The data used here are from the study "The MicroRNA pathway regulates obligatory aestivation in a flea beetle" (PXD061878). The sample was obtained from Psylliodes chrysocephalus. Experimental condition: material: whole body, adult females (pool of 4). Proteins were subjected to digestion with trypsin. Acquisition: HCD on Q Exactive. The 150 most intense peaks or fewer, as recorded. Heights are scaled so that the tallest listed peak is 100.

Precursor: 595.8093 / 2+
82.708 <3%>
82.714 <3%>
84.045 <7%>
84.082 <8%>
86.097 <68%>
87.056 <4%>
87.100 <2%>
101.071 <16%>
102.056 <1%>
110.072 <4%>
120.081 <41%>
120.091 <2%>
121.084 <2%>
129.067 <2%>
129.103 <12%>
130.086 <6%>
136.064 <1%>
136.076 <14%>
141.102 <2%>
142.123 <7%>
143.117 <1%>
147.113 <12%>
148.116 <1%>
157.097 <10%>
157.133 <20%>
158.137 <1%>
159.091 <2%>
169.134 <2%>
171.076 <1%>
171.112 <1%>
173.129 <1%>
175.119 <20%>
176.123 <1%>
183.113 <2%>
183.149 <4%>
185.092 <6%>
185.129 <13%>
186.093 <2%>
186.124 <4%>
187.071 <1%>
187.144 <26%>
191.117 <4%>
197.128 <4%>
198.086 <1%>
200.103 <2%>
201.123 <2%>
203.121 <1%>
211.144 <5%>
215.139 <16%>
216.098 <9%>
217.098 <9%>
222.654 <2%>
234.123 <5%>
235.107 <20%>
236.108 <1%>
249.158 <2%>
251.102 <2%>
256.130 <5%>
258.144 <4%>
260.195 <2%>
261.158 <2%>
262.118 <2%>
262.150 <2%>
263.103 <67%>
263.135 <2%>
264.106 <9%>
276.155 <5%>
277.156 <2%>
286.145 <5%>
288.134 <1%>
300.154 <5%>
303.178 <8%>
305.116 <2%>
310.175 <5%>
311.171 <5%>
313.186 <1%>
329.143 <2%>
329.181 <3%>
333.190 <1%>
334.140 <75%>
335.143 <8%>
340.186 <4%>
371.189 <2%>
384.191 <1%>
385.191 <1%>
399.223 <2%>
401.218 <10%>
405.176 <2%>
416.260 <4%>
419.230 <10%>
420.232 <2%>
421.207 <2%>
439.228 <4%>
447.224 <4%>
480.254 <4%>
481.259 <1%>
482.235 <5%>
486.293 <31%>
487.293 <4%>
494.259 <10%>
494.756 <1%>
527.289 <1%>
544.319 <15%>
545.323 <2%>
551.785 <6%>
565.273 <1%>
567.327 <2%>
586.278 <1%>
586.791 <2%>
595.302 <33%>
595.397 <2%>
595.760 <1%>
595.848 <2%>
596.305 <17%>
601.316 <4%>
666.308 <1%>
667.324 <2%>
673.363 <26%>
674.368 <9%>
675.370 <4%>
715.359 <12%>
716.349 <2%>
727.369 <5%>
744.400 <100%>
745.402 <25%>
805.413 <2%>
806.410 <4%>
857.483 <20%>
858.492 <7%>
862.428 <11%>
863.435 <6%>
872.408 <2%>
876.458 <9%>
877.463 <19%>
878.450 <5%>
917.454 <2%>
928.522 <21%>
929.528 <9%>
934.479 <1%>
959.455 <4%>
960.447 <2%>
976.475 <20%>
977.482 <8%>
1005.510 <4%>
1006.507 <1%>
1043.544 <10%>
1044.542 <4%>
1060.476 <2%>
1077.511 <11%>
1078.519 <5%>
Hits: {"ITNFNDPLEK": "high, 99%"}
Modifications: none
Elemental formula: C53H83N13O18
Error: +5.2 ppm
Cleavages seen: 8 of 9
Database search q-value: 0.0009
Measured neutral mass: 1189.604 Da
Annotated peaks:
147.113,y(1)
276.155,y(2)
486.293,y(4)
601.316,y(5)
715.359,y(6)
862.428,y(7)
976.475,y(8)
1077.511,y(9)
215.139,b(2)
329.181,b(3)
129.103,y(1)-H2O
130.086,y(1)-NH3
258.144,y(2)-H2O
959.455,y(8)-NH3
1060.476,y(9)-NH3
197.128,b(2)-H2O
311.171,b(3)-H2O
187.144,a(2)
586.791,precursor-H2O²⁺
340.186,internal PLE
84.045,immonium E-H2O
84.082,immonium K-NH3
86.097,immonium L/I
87.056,immonium N
102.056,immonium E
120.081,immonium F
87.100,immonium L/I 13C
121.084,immonium F 13C
148.116,y(1) 13C
277.156,y(2) 13C
487.293,y(4) 13C
863.435,y(7) 13C
977.482,y(8) 13C
1078.519,y(9) 13C